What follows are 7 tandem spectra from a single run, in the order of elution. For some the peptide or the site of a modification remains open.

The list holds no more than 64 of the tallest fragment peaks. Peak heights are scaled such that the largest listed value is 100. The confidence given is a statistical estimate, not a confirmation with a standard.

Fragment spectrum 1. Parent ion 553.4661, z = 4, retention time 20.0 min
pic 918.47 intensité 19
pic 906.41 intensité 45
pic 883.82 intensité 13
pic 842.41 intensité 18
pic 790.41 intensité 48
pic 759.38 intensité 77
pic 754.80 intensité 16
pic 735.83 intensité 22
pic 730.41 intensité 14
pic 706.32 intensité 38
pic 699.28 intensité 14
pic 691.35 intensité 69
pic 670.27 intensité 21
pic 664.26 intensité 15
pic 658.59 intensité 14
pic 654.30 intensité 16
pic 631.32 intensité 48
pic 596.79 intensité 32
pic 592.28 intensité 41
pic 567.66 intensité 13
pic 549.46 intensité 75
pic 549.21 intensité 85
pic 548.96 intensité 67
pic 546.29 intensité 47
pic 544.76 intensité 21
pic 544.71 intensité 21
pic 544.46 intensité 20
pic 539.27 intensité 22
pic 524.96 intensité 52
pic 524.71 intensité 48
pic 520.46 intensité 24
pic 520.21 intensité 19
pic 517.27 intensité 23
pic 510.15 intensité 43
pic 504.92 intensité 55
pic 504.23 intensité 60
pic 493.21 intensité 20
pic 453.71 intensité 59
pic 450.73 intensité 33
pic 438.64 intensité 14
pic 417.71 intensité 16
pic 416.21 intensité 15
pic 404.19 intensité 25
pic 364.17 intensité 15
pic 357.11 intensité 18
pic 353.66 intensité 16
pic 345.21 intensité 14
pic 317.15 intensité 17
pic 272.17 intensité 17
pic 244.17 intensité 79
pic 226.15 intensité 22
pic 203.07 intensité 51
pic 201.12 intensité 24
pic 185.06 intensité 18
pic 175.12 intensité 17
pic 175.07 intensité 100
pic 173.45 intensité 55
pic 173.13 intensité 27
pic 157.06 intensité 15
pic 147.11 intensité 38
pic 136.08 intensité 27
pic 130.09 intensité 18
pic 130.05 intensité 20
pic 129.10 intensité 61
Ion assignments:
y1-H2O	129.10
y1-NH3	130.09
Y immonium	136.08
y1	147.11
a2	175.07
b2-H2O	185.06
b2	203.07
y2-H2O	226.15
y2	244.17
y3	345.21
y6 2+	353.66
y7 2+	417.71
y18 4+	524.71
y18 4+ 13C	524.96
y9 2+	539.27
y5	546.29
precursor-H2O 4+	548.96
precursor-NH3 4+	549.21
precursor-NH3 4+ 13C	549.46
y10 2+	596.79
y11 2+	654.30
y17 3+	670.27
y18 3+	699.28
y6	706.32
y12 2+	735.83
Assignment: DSDNDGVYDDKDKC(+57.02)SNTPK + a calcium ion in place of two protons (+37.947 Da) (site open) (prob. 90%)
Organism: Sulfurospirillum multivorans

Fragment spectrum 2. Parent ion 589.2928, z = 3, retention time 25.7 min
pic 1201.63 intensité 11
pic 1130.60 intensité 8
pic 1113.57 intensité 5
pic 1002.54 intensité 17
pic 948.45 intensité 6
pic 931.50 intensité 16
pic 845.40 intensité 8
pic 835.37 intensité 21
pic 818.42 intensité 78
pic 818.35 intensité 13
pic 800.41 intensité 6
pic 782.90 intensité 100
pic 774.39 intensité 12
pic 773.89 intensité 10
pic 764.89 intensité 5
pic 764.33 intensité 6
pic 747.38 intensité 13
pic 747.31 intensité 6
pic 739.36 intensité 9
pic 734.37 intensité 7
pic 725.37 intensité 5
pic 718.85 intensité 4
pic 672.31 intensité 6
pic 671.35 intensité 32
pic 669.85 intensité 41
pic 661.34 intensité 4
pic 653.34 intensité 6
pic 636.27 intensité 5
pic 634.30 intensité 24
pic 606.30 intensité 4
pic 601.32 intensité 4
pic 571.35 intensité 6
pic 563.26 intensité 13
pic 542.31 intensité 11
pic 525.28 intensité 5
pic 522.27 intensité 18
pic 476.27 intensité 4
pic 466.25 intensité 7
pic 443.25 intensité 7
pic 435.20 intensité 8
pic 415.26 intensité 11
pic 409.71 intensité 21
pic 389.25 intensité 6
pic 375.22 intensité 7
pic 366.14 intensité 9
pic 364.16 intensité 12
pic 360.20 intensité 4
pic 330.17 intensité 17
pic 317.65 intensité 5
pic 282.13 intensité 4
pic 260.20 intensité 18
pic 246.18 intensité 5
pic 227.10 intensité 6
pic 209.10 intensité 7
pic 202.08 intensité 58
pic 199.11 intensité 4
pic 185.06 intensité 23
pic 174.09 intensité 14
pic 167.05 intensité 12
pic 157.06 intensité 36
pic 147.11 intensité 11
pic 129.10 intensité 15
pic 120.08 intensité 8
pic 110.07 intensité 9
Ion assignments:
H immonium	110.07
F immonium	120.08
y1-H2O	129.10
y1	147.11
a2	174.09
b2-NH3	185.06
int(PE-CO)	199.11
b2	202.08
int(HA)	209.10
int(PE)	227.10
int(PEH)	364.16
y3	389.25
y6 2+	409.71
int(PEHA)	435.20
y7 2+	466.25
y13 3+	522.27
y4-NH3	525.28
y4	542.31
int(PEHAQ)	563.26
y10 2+	601.32
int(PEHAQA)	634.30
b6	636.27
y5-H2O	653.34
y11-NH3 2+	661.34
y11 2+	669.85
y5	671.35
y12-H2O 2+	725.37
y12 2+	734.37
b7-NH3	747.31
b7	764.33
y13-H2O 2+	773.89
y13-NH3 2+	774.39
y13 2+	782.90
y6-H2O	800.41
b8-NH3	818.35
y6	818.42
b8	835.37
y7	931.50
b9	948.45
y8	1002.54
y9-NH3	1113.57
y9	1130.60
y10	1201.63
Assignment: SNPEHAQALFEH(+15.99)NKK (prob. 90%)
Monoisotopic mass: 1764.8543 Da | Precursor error: +1.3 ppm | Organism: Sulfurospirillum multivorans | Stretches of unproven order: S1-N2, N13-K14

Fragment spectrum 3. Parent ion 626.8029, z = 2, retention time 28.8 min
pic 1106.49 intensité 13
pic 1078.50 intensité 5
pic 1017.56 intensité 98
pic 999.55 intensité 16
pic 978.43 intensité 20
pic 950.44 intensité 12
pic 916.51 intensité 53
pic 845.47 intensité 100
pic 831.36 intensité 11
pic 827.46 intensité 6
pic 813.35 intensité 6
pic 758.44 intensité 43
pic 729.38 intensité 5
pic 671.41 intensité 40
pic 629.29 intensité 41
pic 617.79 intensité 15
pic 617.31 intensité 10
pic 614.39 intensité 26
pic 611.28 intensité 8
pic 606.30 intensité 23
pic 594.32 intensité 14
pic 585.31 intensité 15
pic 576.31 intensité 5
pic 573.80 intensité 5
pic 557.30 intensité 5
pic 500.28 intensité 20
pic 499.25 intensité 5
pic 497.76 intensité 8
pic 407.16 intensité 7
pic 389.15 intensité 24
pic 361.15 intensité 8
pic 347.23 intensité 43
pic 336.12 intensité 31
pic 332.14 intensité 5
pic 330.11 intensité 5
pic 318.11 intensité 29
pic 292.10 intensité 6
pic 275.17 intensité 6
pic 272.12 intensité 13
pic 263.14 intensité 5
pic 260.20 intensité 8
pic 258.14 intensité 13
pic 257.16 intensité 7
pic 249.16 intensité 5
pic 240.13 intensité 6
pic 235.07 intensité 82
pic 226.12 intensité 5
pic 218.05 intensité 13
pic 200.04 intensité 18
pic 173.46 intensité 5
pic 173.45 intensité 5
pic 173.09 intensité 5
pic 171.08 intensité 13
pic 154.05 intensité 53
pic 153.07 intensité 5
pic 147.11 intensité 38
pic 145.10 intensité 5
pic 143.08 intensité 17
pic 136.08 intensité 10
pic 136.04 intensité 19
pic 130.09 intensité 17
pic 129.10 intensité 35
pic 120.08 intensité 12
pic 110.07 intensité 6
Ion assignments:
F immonium	120.08
y1-H2O	129.10
y1-NH3	130.09
y1	147.11
y2-H2O	257.16
y2-NH3	258.14
y2	275.17
y7 2+	497.76
y4-H2O	606.30
b5-H2O	611.28
precursor-H2O 2+	617.79
b5	629.29
b6-H2O	813.35
b6	831.36
a7	950.44
b7	978.43
a8	1078.50
b8	1106.49
Assignment: EEVRDW(+15.99)FQK (prob. 90%)
Monoisotopic mass: 1251.5884 Da | Precursor error: +2.3 ppm | Organism: Sulfurospirillum multivorans | Stretches of unproven order: V3-D5

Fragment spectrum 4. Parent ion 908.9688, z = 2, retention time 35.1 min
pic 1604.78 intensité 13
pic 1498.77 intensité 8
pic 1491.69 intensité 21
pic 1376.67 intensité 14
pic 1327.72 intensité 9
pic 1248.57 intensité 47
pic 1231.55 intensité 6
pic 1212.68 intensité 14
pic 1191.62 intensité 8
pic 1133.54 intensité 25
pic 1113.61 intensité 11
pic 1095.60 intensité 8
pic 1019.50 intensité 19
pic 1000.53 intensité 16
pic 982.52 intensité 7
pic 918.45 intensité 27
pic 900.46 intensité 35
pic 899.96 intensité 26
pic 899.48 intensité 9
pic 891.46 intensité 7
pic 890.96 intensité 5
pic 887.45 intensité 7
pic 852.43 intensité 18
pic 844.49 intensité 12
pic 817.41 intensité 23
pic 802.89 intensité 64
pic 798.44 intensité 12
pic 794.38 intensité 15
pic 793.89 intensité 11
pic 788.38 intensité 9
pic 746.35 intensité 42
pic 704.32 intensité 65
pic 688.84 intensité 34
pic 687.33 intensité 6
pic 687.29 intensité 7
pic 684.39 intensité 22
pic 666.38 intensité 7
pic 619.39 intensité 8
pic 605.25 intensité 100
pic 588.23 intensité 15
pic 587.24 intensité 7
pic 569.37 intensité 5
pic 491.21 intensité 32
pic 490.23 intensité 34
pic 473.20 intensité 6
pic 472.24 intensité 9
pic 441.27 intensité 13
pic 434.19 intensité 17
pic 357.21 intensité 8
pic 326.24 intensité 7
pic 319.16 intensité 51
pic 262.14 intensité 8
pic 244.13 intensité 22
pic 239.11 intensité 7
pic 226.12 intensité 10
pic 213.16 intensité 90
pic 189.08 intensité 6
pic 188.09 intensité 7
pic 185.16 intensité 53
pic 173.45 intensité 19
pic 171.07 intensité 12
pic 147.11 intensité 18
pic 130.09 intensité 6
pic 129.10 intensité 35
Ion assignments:
y1-H2O	129.10
y1-NH3	130.09
y1	147.11
a2	185.16
b2	213.16
y2-H2O	244.13
y2	262.14
y3	319.16
b3	326.24
int(IDK)	357.21
y4	434.19
b4	441.27
int(IDKD)	472.24
y5-H2O	473.20
y5	491.21
b5	569.37
y6-H2O	587.24
y6-NH3	588.23
y6	605.25
b6-H2O	666.38
b6	684.39
y7-NH3	687.29
y13 2+	688.84
y7	704.32
y14 2+	746.35
y15-H2O 2+	793.89
y15-NH3 2+	794.38
b7	798.44
y15 2+	802.89
y8	817.41
y16 2+	852.43
b8	899.48
precursor-H2O 2+	899.96
precursor-NH3 2+	900.46
y9	918.45
b9-H2O	982.52
b9	1000.53
y10	1019.50
b10-H2O	1095.60
b10	1113.61
y11	1133.54
b11	1212.68
y12-NH3	1231.55
y12	1248.57
y13	1376.67
y14	1491.69
b14	1498.77
y15	1604.78
Assignment: IVIDKDNTTIVNGN(+0.98)GDK (prob. 95%)
Monoisotopic mass: 1815.9214 Da | Precursor error: +0.9 ppm | Organism: Sulfurospirillum multivorans | Stretches of unproven order: none

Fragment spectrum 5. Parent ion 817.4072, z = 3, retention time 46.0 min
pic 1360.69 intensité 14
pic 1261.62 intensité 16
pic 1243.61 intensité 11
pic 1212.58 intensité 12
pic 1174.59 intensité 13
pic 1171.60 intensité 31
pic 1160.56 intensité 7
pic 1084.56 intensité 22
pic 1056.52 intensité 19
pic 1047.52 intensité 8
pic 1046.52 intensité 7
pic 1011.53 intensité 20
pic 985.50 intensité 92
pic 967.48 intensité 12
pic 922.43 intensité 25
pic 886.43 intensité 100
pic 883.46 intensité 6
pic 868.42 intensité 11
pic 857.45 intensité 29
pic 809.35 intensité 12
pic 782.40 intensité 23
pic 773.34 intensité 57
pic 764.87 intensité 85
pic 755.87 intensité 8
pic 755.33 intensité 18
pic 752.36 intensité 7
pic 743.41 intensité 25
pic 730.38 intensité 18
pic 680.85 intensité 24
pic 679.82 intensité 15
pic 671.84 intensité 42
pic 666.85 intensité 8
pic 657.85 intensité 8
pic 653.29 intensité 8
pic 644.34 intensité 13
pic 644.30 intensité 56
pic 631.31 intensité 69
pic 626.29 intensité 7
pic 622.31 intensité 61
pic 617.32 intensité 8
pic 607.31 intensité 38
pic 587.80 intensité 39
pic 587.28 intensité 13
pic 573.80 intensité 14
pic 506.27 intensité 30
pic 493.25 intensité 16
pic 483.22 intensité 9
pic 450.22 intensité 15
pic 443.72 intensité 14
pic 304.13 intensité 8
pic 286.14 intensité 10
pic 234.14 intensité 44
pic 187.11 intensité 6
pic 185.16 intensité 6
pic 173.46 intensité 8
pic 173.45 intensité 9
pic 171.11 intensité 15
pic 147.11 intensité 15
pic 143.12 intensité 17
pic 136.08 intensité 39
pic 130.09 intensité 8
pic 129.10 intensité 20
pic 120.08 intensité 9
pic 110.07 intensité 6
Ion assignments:
H immonium	110.07
F immonium	120.08
y1-H2O	129.10
y1-NH3	130.09
Y immonium	136.08
a2	143.12
y1	147.11
b2	171.11
y2	234.14
b3	286.14
y8 2+	443.72
y4	450.22
y9 2+	493.25
y5	587.28
b11 2+	626.29
y6	644.30
y7-H2O	755.33
y7	773.34
y8-H2O	868.42
y8	886.43
y9-H2O	967.48
y9	985.50
y10	1084.56
Assignment: VADFMKQNPGYNVVLEGHTDSK via the M+1 peak (prob. 85%)
Monoisotopic mass: 2448.1744 Da | Organism: Sulfurospirillum cavolei | Stretches of unproven order: V1-A2, F4-Y11, T19-D20

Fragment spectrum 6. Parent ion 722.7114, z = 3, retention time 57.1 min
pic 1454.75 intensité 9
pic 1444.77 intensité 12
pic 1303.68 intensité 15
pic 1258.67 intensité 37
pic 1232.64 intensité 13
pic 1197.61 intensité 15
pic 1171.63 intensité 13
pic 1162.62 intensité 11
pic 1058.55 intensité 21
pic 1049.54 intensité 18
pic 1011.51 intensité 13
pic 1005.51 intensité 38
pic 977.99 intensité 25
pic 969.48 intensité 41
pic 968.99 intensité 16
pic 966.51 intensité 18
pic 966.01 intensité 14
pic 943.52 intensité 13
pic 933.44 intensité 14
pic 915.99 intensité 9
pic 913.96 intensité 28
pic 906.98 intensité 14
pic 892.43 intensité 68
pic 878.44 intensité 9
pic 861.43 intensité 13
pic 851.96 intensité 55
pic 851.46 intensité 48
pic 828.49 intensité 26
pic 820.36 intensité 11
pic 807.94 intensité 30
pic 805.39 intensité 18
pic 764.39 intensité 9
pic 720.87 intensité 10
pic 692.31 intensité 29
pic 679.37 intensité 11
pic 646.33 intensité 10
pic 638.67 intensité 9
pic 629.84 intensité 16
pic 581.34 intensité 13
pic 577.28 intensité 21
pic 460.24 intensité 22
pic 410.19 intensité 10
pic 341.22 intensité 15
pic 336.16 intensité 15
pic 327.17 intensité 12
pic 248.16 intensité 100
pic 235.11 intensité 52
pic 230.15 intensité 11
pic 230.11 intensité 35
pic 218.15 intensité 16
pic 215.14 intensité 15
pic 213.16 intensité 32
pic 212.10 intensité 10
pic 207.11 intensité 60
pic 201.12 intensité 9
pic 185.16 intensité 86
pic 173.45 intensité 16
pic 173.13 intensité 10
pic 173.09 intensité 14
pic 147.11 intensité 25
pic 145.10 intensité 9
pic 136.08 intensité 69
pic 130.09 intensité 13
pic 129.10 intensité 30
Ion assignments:
y1-H2O	129.10
y1-NH3	130.09
Y immonium	136.08
y1	147.11
y3-H2O 2+	173.09
int(IS-CO)	173.13
int(IS)	201.12
a2	207.11
int(TQ-H2O)	212.10
int(TQ)	230.11
y2-H2O	230.15
b2	235.11
y2	248.16
b3	336.16
y4	460.24
y11 2+	629.84
y12 2+	679.37
y15 2+	807.94
y7	828.49
y16 2+	851.46
y16 2+ 13C	851.96
y17-NH3 2+	906.98
y8	943.52
y18 2+	966.01
y18 2+ 13C	966.51
y9	1058.55
y10	1171.63
y11	1258.67
y13	1444.77
Assignment: YATQSGISVSIDDIRVPDTK via the M+1 peak (prob. 99%)
Monoisotopic mass: 2164.1012 Da | Organism: Sulfurospirillum multivorans | Stretches of unproven order: Y1-A2, G6-I7, I14-V16, P17-D18

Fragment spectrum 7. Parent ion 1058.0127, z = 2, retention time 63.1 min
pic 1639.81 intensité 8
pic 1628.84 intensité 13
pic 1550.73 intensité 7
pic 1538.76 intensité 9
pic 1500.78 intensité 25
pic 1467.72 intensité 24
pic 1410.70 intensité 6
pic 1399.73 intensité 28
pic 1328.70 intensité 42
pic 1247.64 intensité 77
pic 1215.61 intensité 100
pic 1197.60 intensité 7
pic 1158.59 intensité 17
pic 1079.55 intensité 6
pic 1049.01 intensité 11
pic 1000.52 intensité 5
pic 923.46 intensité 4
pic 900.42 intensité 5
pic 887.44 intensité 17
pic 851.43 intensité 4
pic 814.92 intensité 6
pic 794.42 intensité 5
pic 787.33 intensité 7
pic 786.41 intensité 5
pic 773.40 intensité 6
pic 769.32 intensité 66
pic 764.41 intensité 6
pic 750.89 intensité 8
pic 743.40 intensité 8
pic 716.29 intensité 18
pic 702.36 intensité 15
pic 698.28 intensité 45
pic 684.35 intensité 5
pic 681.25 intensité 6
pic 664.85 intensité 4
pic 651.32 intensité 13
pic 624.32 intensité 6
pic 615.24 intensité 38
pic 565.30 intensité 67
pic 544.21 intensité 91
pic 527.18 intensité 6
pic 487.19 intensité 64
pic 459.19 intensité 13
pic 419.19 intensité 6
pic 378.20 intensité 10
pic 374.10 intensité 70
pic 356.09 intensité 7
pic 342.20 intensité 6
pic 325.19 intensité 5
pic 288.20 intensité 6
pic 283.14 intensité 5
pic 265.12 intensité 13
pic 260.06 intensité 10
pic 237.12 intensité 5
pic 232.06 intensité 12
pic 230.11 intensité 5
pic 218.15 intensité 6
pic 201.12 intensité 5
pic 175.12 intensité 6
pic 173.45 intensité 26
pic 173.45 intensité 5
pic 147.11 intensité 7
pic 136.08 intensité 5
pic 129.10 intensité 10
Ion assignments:
y1-H2O	129.10
Y immonium	136.08
y1	147.11
y2-NH3	201.12
y2	218.15
int(GAT)	230.11
b3-H2O	356.09
b3	374.10
int(PSYA)	419.19
a4	459.19
b4	487.19
b5-NH3	527.18
b5	544.21
y5	565.30
b6	615.24
y13 2+	664.85
y6-H2O	684.35
b7-H2O	698.28
y6	702.36
b7	716.29
y15 2+	750.89
b8-H2O	769.32
y7	773.40
y16 2+	786.41
b8	787.33
y17 2+	814.92
y8	887.44
b9	900.42
y9	1000.52
precursor-H2O 2+	1049.01
y11	1158.59
y12-H2O	1197.60
y12	1215.61
y13	1328.70
y14	1399.73
y15	1500.78
b16	1550.73
y17	1628.84
Assignment: EM(+15.99)N(-17.03)LGATAIGTGINAHPSYAK (prob. 70%)

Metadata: The study covers Sulfurospirillum multivorans and Sulfurospirillum cavolei NBRC 109482. Experimental condition: material: cells; extract: crude extract, short SDS gel cleanup. Cleaved with trypsin. How were the spectra acquired? On Orbitrap Fusion, using HCD.